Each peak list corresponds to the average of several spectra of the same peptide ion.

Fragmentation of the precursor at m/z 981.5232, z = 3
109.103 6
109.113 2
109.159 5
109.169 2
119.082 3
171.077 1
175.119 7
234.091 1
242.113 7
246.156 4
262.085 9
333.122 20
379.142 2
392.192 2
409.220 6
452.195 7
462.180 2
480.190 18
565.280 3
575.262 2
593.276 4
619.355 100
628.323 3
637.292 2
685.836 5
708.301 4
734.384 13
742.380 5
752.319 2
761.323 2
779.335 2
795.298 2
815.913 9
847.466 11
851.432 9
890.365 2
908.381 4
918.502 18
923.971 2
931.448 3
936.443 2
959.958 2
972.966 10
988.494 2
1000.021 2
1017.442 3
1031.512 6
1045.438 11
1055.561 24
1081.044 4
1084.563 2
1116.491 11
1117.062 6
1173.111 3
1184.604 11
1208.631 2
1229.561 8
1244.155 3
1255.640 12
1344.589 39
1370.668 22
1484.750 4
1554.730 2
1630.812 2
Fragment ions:
y1	175.12
y2	246.16
y17²⁺	923.97
y19²⁺	1031.51
y20²⁺	1081.04
y22²⁺	1173.11
y23²⁺	1208.63
y24²⁺	1244.16
Best match: LATAVAALAVSQSNVGITDRPQLAAM(ox)MAR (uncertain, 50%); alternatively LATAVAALAVSQSNVGITDRPQLAAMM(ox)AR (uncertain, 40%)
Protein: 1-phosphofructokinase (fruK, P0AEW9); Organism: Escherichia coli

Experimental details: The sample was sourced from Escherichia coli. Frag. method: HCD.